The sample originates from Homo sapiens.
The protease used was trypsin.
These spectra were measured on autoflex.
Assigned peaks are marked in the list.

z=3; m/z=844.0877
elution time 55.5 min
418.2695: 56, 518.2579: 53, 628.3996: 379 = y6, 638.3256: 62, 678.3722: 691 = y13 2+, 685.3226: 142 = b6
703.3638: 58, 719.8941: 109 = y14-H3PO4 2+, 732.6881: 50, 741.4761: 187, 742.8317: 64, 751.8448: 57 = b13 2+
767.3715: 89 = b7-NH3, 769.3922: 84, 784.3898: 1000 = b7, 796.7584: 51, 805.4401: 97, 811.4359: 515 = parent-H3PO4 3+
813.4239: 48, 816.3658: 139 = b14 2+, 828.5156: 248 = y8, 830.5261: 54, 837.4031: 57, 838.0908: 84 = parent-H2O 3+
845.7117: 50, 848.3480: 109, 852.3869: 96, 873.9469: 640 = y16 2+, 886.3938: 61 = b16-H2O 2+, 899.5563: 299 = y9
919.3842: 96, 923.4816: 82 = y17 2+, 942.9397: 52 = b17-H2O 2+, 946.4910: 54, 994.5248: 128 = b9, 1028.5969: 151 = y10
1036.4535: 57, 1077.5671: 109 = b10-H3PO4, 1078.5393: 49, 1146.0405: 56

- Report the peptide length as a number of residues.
  Number of residues: 23.

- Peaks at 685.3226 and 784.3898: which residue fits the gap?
  Difference 99.0672, in line with valine (V) (residue mass 99.0684).

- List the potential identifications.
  {"RDNLGEVPLT(+79.97)PTEEASLPLAVTK": "fairly high, 95%"}

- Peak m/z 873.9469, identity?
  What appears at m/z 873.9469 is y16 2+, namely the last 16 residues (PLTPTEEASLPLAVTK), charge 2+.